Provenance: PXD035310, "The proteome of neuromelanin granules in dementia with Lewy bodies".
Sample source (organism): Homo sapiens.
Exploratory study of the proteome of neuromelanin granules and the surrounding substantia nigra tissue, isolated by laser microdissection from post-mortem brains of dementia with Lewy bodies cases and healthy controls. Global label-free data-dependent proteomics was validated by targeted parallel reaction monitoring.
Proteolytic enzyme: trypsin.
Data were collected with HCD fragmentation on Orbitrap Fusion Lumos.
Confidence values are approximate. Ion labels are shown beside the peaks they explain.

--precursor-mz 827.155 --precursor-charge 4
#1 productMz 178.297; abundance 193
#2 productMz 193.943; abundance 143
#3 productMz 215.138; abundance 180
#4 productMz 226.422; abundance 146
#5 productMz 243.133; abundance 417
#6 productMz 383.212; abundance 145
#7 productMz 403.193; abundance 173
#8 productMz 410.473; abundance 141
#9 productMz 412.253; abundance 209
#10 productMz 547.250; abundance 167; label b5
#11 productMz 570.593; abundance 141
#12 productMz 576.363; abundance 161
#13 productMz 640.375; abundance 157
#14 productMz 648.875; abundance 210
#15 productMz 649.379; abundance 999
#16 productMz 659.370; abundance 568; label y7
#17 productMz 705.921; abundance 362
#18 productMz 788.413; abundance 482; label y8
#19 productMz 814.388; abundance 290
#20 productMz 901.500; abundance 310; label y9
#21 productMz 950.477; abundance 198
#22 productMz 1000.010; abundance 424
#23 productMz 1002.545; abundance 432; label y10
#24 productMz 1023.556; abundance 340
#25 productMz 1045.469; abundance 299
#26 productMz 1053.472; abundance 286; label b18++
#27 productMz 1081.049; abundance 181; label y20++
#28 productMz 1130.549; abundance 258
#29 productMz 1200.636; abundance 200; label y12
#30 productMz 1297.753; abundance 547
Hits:
  QAEAFLNNQEYVLAHTEM[Oxidation]PTTLEGAEAAIK (60%)
  something else (40%)
Observed mass: 3304.591 Da